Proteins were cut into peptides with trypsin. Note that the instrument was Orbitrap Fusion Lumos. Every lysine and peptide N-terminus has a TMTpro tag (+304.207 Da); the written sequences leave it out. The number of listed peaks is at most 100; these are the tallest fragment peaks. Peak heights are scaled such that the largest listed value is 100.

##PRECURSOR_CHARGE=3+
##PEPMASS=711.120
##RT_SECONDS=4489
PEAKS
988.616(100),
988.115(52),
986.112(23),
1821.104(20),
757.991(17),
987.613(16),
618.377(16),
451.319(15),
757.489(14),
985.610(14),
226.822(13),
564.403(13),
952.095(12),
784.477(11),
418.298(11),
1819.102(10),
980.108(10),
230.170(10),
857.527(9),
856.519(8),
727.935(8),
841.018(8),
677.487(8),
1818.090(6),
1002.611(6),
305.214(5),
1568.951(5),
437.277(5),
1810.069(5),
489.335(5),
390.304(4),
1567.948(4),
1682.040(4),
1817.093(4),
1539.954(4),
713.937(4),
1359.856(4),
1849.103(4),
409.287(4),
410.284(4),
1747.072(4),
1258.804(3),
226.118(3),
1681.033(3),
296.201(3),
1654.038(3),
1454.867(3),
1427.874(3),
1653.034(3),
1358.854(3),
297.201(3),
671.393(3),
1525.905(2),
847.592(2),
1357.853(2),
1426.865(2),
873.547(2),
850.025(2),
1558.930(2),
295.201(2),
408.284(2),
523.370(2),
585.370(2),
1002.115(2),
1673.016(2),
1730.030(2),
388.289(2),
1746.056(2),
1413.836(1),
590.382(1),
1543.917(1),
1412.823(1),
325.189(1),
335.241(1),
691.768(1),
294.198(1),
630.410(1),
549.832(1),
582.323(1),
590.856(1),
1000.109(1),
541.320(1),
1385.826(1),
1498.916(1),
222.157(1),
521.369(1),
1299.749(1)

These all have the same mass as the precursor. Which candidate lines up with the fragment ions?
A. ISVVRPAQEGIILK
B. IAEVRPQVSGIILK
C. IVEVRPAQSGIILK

B, sequence IAEVRPQVSGIILK. Per candidate, the matched b and y ions number 13 for A, 20 for B and 13 for C.

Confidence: 0.99
Fragment annotation:
intact tag: 305.214
internal PQV: 325.189
a1: 390.304
b1: 418.298
b5++: 437.277
y1: 451.319
b2: 489.335
b7-NH3++: 541.320
b7++: 549.832
y2: 564.403
internal PQVSGI: 582.323
a3: 590.382
b8-NH3++: 590.856
b3: 618.377
b10++: 671.393
y3: 677.487
b11++: 727.935
y11++: 757.489
y11++ isotope: 757.991
b12++: 784.477
b13++: 841.018
y5: 847.592
b5-NH3: 856.519
y13++: 857.527
b5: 873.547
y9: 1258.804
a11: 1426.865
a11 isotope: 1427.874
b11: 1454.867
a12: 1539.954
b12: 1567.948
b12 isotope: 1568.951
a13: 1653.034
a13 isotope: 1654.038
b13: 1681.033
b13 isotope: 1682.040